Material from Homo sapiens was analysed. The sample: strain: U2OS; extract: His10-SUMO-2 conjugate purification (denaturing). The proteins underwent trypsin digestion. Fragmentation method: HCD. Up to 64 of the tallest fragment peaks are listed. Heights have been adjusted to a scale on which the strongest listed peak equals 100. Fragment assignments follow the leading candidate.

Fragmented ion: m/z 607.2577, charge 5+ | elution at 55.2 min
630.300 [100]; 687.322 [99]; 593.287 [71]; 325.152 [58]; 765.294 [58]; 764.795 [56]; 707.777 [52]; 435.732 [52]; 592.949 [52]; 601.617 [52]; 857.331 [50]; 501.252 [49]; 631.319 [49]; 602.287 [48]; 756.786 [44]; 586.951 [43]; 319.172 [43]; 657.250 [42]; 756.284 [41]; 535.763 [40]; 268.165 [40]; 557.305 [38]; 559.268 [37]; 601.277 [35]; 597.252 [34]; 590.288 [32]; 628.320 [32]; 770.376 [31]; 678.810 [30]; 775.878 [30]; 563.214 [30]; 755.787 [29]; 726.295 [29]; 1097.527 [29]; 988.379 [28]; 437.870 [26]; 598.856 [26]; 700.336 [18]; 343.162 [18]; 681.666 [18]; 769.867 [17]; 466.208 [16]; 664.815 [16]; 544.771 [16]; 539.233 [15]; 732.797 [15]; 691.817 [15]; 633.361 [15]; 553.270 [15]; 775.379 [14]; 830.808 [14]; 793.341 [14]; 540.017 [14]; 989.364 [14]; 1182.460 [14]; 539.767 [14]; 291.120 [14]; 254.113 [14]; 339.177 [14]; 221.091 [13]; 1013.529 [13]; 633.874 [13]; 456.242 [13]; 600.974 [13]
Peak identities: y3+ = 319.172 | b9++ = 435.732 | y4+ = 466.208 | b10++ = 501.252 | b11-H2O++ = 535.763 | b11++ = 544.771 | y9++ = 563.214 | b12-NH3++ = 593.287 | y5+ = 597.252 | b13++ = 630.300 | y11++ = 657.250 | b14-NH3++ = 678.810 | b14++ = 687.322 | y12++ = 707.777 | y6+ = 726.295 | y13-CH4SO++ = 732.797 | y13-H2O++ = 755.787 | y13-NH3++ = 756.284 | y13-NH3++ 13C = 756.786 | y13++ = 764.795 | y13++ 13C = 765.294 | y7+ = 857.331 | y8+ = 988.379 | y10+ = 1182.460
Best match: AALTHHPAAMSNGNMNTMGHMMEMM[+15.9949]GSR (probable); AALTHHPAAMSNGNMNTMGHMMEM[+15.9949]MGSR (unlikely)
Same sequence; the site is what is uncertain.
Mods: oxidation on M25 | Elemental formula: C119H194N40O39S7 | Error: +1.6 ppm